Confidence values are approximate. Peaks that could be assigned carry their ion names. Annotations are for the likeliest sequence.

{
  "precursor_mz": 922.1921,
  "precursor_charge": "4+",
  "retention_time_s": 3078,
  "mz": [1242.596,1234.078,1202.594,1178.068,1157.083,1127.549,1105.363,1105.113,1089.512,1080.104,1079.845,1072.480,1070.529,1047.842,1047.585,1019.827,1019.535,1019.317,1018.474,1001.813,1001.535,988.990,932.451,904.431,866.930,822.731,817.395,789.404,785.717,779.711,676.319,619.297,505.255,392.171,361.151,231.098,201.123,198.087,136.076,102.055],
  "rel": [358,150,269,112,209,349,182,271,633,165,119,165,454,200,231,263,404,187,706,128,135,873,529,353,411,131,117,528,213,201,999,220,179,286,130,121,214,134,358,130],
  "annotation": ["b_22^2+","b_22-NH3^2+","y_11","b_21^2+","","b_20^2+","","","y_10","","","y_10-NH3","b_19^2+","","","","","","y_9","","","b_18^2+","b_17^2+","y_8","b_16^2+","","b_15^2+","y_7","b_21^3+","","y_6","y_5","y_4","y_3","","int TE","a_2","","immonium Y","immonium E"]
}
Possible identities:
#1 DITTGKDANFDADRLVMLYNTELANDLGNLCNR (very strong, 99%)
Molecular formula: C155H249N45O55S2
Theoretical neutral mass: 3684.7512 Da
Mass error: -3.2 ppm
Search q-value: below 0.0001
Measured neutral mass: 3684.739 Da

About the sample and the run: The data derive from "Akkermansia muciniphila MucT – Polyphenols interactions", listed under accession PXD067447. Sample source (organism): Akkermansia muciniphila ATCC BAA-835. Recorded for this sample: strain: MucT (ATCC BAA-835); material: cells; medium: basal medium; treatment: vehicle control; time: 12 h. The proteins had been digested by trypsin. The instrument in this experiment was Orbitrap Exploris 480; ions were fragmented by HCD.